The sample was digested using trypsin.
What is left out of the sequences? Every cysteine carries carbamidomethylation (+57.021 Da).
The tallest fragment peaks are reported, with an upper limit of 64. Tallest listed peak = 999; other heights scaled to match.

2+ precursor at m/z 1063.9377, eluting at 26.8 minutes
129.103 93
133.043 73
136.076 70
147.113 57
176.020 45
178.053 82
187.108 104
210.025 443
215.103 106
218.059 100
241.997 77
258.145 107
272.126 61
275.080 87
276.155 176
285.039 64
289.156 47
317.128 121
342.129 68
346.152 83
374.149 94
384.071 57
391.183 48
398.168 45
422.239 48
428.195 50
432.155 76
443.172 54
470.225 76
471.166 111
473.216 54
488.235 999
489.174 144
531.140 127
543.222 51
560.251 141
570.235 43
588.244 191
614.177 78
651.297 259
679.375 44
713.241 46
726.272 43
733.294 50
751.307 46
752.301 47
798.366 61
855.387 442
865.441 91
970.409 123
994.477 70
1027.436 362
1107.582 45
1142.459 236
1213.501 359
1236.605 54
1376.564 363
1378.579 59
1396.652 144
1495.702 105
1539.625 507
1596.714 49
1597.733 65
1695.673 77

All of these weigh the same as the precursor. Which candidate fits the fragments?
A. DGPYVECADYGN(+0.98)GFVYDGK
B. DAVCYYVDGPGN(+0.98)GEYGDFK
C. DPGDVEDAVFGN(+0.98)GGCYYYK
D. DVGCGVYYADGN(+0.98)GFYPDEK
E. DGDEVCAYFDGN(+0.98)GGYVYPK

D, i.e. DVGCGVYYADGN(+0.98)GFYPDEK. Counting the matched b and y ions gives 1 for A, 1 for B, 1 for C, 19 for D and 1 for E.

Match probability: 99%
Assigned peaks:
mz,ion
129.103,y1-H2O+
133.043,imm C(cam)
136.076,imm Y
147.113,y1+
187.108,a2+
215.103,b2+
218.059,internal GC
258.145,y2-H2O+
272.126,b3+
275.080,internal GCG
276.155,y2+
317.128,internal VGC
342.129,internal PDE
374.149,internal VGCG
391.183,y3+
398.168,internal YYA
432.155,b4+
470.225,y4-H2O+
471.166,b5-H2O+
488.235,y4+
489.174,b5+
560.251,a6+
570.235,b6-H2O+
588.244,b6+
651.297,y5+
733.294,b7-H2O+
751.307,b7+
798.366,y6+
855.387,y7+
970.409,y8+
1027.436,y9+
1142.459,y10+
1213.501,y11+
1376.564,y12+
1539.625,y13+